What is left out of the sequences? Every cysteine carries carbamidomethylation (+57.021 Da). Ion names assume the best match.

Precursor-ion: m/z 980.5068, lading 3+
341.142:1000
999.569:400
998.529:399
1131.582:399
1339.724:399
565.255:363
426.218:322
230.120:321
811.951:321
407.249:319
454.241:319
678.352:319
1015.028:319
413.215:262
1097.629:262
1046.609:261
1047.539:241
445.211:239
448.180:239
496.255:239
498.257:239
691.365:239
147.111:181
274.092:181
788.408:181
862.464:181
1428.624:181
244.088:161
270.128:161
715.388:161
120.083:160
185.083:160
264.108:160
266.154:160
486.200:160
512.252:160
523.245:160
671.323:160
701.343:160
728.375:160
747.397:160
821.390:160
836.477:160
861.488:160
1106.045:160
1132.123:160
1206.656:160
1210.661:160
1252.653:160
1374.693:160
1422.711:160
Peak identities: 998.529: y8, 1131.582: y20++, 1339.724: y11, 565.255: b5, 811.951: y14++, 678.352: b6, 691.365: y5, 147.111: y1, 120.083: imm F, 1210.661: y10
Rank 1: (-17.03)-QLPDQISFFSGNPSVEIVHGIMHLYK (prob. 90%)
Elemental formula: C136H203N33O38S | Monoisotopic mass: 2938.4688 Da | Bond coverage: 8 of 25 | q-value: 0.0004 | Protein: BRCA1-associated protein (BRAP, Q7Z569) | Organism: Homo sapiens

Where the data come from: Source organism: Homo sapiens. Sample details: material: induced pluripotent stem cells; strain: 32R1-P32. Enzyme: trypsin. These spectra were measured on TripleTOF 5600.